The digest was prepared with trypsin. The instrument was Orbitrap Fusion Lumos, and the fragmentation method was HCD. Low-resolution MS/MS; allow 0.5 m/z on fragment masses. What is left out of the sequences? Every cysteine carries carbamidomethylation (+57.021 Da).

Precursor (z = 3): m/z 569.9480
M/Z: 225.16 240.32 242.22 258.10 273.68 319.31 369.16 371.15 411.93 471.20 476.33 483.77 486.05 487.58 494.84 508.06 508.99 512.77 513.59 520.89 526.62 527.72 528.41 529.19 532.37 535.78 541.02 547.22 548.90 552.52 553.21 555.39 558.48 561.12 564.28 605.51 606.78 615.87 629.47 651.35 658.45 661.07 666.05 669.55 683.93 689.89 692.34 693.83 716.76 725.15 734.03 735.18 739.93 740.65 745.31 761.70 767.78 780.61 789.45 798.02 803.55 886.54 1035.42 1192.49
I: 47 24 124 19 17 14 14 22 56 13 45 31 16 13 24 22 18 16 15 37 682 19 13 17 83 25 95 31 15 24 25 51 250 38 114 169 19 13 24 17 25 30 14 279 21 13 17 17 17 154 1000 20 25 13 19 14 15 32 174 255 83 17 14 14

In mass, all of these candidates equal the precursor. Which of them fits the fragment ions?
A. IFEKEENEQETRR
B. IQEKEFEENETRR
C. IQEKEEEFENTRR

Choose C, IQEKEEEFENTRR. Series b and y, matched ions: 3 for A, 9 for B and 12 for C.

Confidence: almost certain
Assignments: 225.16 [b2-NH3] | 242.22 [b2] | 371.15 [b3] | 411.93 [y6(2+)] | 476.33 [y7(2+)] | 526.62 [y12-H2O(3+) or y12-NH3(3+)] | 532.37 [y12(3+) or y8-NH3(2+)] | 541.02 [y8(2+)] | 564.28 [p-H2O(3+)] | 605.51 [y9(2+)] | 658.45 [y5-NH3] | 669.55 [y10(2+)] | 725.15 [y11-H2O(2+) or y11-NH3(2+)] | 734.03 [y11(2+)] | 798.02 [y12(2+)]